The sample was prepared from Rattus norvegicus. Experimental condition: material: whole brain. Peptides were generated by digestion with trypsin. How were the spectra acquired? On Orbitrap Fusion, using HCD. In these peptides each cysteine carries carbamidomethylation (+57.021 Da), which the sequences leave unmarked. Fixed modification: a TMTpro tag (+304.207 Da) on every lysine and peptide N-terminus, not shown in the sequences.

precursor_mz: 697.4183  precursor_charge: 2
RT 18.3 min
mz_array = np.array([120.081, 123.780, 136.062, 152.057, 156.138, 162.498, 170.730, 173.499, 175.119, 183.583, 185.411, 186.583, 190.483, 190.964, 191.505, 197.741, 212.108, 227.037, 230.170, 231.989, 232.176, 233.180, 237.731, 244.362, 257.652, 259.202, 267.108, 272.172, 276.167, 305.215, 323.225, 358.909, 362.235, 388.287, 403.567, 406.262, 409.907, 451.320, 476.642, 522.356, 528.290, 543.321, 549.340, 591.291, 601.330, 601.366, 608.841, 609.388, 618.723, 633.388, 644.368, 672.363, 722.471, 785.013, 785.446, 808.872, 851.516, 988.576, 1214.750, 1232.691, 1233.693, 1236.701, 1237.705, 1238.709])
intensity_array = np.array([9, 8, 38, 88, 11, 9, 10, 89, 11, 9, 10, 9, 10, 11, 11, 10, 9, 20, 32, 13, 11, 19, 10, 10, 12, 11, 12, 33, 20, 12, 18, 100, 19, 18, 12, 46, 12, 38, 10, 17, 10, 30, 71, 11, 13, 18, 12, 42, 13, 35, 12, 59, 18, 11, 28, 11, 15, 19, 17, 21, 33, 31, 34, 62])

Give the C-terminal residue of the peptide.
Residue: lysine (K).

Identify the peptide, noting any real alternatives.
THEISAK
Reliability: near certain, 99%

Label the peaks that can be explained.
- b3+, 672.36
- b1+, 406.26
- y3+, 609.39
- y1+, 451.32
- b2+, 543.32
- b4+, 785.45
- y6+, 988.58
- y4+, 722.47
- y2+, 522.36
- y5+, 851.52
- tag ion, 305.22
- a3+, 644.37

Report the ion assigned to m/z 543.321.
The ion b2+ gives the peak at m/z 543.321; it corresponds to the first 2 residues (TH), charge 1+.